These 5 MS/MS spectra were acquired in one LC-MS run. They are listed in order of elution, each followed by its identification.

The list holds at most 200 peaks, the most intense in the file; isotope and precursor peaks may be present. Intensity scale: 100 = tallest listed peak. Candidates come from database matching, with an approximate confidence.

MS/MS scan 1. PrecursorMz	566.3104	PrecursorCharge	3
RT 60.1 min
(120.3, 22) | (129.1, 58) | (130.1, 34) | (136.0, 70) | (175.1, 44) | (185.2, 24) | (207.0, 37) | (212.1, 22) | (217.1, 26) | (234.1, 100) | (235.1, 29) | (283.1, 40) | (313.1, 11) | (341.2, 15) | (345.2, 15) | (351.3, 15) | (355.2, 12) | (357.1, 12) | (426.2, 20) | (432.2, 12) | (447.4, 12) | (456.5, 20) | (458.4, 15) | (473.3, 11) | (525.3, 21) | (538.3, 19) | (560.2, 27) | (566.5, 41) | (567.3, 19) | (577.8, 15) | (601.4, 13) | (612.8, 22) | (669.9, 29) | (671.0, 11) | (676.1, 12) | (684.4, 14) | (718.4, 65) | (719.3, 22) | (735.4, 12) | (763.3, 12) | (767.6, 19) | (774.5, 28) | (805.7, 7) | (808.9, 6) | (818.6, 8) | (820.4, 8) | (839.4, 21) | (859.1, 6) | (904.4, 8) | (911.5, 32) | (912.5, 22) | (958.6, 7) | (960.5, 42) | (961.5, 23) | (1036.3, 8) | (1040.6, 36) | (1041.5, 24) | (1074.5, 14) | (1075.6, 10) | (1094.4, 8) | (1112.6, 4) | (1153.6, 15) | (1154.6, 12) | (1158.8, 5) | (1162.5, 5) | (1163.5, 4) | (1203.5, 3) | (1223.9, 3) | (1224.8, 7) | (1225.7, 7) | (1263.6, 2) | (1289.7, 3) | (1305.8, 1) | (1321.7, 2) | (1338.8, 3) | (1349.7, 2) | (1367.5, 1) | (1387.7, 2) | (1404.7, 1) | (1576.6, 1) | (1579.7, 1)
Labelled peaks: [(175.1, "y1"), (345.2, "y3"), (458.4, "y4"), (735.4, "y6"), (432.2, "y7^2"), (960.5, "y8"), (1074.5, "y9"), (1349.7, "y11"), (767.6, "y13^2"), (718.4, "y6-NH3"), (217.1, "b2-H2O"), (207.0, "a2"), (560.2, "precursor-H2O^3"), (120.3, "Imm-F"), (136.0, "Imm-Y"), (961.5, "y8 iso1"), (1075.6, "y9 iso1")]
Best match: YALFKNPQNYLLGR (0.99)
Mass error: -0.2 ppm

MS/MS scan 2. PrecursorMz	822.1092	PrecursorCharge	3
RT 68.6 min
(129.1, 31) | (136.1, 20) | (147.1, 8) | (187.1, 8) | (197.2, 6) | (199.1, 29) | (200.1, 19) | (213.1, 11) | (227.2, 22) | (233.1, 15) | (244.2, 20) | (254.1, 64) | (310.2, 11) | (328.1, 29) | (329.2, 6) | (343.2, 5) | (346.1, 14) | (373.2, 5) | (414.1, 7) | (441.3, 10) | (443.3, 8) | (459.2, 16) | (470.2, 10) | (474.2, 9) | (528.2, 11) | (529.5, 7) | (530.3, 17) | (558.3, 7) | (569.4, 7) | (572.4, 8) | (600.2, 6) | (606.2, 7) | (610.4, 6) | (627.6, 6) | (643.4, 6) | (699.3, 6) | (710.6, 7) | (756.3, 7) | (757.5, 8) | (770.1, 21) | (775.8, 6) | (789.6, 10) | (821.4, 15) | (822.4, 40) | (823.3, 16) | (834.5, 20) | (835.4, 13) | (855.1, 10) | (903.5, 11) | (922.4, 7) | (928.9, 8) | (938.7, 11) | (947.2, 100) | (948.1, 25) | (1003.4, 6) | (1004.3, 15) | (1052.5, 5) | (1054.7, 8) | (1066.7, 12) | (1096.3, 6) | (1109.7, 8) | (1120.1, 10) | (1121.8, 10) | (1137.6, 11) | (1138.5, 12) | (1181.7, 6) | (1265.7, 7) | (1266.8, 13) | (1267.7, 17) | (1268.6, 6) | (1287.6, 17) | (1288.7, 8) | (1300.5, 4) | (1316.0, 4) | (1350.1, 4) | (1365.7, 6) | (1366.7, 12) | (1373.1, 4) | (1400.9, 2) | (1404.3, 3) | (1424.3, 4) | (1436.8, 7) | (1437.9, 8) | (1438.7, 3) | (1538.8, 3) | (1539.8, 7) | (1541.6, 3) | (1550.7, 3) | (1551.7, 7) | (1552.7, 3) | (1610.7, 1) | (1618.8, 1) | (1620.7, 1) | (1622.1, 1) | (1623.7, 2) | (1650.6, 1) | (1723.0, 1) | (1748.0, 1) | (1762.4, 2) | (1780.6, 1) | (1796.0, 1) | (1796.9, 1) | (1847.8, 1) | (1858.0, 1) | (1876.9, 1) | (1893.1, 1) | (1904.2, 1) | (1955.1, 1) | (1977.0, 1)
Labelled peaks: [(147.1, "y1"), (558.3, "y5"), (903.5, "y9"), (1066.7, "y10"), (1137.6, "y11"), (569.4, "y11^2"), (1266.8, "y12"), (1365.7, "y13"), (1436.8, "y14"), (1550.7, "y15"), (775.8, "y15^2"), (855.1, "y17^2"), (1796.0, "y18"), (947.2, "y19^2"), (1003.4, "y20^2"), (227.2, "b2"), (328.1, "b3"), (459.2, "b4"), (572.4, "b5"), (756.3, "b7"), (129.1, "y1-H2O"), (310.2, "b3-H2O"), (441.3, "b4-H2O"), (1181.7, "b12-NH3"), (199.1, "a2"), (136.1, "Imm-Y"), (1437.9, "y14 iso1"), (1796.9, "y18 iso1")]
Best match: IITMLPSSANAVEAYSGSNGILKK (0.99)
Mass error: +0.6 ppm

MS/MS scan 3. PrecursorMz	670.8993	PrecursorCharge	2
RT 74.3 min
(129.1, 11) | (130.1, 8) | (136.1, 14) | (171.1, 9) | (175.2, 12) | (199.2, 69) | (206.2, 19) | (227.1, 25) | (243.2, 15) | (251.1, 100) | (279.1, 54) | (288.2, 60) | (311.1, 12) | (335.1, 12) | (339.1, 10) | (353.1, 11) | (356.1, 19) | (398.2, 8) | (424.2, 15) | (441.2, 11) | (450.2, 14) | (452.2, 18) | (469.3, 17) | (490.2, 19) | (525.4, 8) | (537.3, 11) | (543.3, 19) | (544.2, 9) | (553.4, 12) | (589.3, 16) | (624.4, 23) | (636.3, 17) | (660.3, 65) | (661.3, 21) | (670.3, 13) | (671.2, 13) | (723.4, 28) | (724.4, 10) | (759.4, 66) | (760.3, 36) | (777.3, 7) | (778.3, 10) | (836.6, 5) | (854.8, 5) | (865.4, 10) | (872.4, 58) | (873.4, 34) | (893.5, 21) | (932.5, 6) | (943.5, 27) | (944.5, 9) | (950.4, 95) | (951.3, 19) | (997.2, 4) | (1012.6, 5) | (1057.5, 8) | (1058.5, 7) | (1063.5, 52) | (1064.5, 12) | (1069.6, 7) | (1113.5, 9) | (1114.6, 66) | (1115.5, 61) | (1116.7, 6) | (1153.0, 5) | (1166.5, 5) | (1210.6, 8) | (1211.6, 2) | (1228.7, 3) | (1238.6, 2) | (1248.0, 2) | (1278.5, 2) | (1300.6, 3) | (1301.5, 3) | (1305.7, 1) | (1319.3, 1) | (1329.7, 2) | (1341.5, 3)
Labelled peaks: [(175.2, "y1"), (288.2, "y2"), (490.2, "y4"), (589.3, "y5"), (660.3, "y6"), (759.4, "y7"), (872.4, "y8"), (943.5, "y9"), (1057.5, "y10"), (1114.6, "y11"), (227.1, "b2"), (398.2, "b4"), (469.3, "b5"), (1166.5, "b12"), (1210.6, "y12-NH3"), (452.2, "b5-NH3"), (199.2, "a2"), (441.2, "a5"), (661.3, "y6 iso1"), (760.3, "y7 iso1"), (873.4, "y8 iso1"), (944.5, "y9 iso1"), (1211.6, "y12-NH3 iso1")]
Best match: LLGNALVAVSDLR (0.99)
Mass error: +1.3 ppm

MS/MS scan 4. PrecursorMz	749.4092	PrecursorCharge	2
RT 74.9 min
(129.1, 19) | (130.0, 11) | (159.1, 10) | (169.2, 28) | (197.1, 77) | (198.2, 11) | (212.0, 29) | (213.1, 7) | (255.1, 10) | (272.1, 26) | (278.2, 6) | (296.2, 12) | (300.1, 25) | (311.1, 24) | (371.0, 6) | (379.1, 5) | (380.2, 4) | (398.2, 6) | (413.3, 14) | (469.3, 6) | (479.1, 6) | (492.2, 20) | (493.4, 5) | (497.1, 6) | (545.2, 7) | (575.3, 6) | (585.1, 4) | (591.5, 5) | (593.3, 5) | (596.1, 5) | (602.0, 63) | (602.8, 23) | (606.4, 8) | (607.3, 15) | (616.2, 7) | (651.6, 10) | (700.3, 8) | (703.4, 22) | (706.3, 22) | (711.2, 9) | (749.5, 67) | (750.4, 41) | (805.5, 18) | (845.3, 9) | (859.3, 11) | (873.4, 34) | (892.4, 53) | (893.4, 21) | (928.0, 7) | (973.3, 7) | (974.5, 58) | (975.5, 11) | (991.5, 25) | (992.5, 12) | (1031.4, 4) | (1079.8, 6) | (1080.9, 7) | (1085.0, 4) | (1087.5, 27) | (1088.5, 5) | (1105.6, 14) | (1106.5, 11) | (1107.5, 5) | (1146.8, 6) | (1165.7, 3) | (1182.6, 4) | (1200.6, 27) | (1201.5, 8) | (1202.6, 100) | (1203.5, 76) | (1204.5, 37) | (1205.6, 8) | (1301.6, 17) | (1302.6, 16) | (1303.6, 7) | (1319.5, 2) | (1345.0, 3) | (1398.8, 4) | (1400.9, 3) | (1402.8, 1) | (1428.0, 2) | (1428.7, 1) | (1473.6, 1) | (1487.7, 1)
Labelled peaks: [(379.1, "y3"), (492.2, "y4"), (607.3, "y5"), (706.3, "y6"), (805.5, "y7"), (892.4, "y8"), (991.5, "y9"), (1105.6, "y10"), (1202.6, "y11"), (602.0, "y11^2"), (1301.6, "y12"), (651.6, "y12^2"), (1398.8, "y13"), (197.1, "b2"), (296.2, "b3"), (606.4, "b6"), (1087.5, "y10-H2O"), (873.4, "b9-H2O"), (169.2, "a2"), (493.4, "y4 iso1"), (893.4, "y8 iso1"), (992.5, "y9 iso1"), (1106.5, "y10 iso1"), (1203.5, "y11 iso1"), (1302.6, "y12 iso1")]
Best match: VPVPNVSVVDLTCR (0.99)
Mass error: +1.2 ppm
Taxon: Xenopus laevis

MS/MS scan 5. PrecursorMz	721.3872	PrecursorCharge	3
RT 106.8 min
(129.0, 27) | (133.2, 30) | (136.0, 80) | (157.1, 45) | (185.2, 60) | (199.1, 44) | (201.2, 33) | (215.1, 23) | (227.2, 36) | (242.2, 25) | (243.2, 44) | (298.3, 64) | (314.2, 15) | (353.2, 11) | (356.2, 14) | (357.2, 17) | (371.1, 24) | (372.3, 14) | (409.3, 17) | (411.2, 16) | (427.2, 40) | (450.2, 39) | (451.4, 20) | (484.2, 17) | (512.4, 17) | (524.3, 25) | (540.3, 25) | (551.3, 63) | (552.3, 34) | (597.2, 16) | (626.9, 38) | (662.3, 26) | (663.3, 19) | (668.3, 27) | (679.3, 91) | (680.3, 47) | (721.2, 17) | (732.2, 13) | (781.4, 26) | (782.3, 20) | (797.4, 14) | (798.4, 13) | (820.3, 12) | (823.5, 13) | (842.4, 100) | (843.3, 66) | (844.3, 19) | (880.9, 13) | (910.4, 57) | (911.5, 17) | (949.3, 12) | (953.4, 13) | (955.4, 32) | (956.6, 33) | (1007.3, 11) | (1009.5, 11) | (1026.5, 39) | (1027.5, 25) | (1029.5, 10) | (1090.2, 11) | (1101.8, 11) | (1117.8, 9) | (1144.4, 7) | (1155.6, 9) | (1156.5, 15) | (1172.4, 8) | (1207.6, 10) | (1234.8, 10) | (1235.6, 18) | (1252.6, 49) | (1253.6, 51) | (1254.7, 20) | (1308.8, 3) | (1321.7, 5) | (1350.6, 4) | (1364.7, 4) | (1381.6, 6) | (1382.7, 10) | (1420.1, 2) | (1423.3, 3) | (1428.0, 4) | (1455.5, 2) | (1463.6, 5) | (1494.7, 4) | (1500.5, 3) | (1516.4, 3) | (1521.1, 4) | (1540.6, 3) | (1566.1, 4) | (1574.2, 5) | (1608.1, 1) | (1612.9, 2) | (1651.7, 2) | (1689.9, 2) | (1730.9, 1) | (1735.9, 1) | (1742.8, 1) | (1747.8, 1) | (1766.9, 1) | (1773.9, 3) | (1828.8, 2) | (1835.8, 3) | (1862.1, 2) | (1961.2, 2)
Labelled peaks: [(450.2, "y3"), (551.3, "y4"), (679.3, "y5"), (842.4, "y6"), (955.4, "y7"), (1026.5, "y8"), (1155.6, "y9"), (1252.6, "y10"), (626.9, "y10^2"), (1381.6, "y11"), (1494.7, "y12"), (1735.9, "y14"), (185.2, "b2"), (298.3, "b3"), (427.2, "b4"), (540.3, "b5"), (668.3, "b6"), (781.4, "b7"), (910.4, "b8"), (1207.6, "b11"), (662.3, "y5-NH3"), (1009.5, "y8-NH3"), (1364.7, "y11-NH3"), (409.3, "b4-H2O"), (797.4, "b14-H2O^2"), (512.4, "a5"), (157.1, "a2 or y1-H2O"), (136.0, "Imm-Y"), (680.3, "y5 iso1"), (843.3, "y6 iso1"), (911.5, "b8 iso1"), (1027.5, "y8 iso1")]
Best match: ALLELQLEPEALYQTFQR (0.99)
Mass error: -1.0 ppm
Taxon: Xenopus laevis

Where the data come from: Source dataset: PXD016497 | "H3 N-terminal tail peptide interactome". Biological source: Xenopus laevis. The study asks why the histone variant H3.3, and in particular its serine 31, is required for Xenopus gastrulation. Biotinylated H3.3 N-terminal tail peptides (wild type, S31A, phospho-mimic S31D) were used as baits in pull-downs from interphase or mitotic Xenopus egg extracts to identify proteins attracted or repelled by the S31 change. Proteins were subjected to digestion with trypsin. The mass spectrometer used was Orbitrap Fusion, with HCD as the fragmentation method. MS2 resolution: low (0.5 m/z tolerance).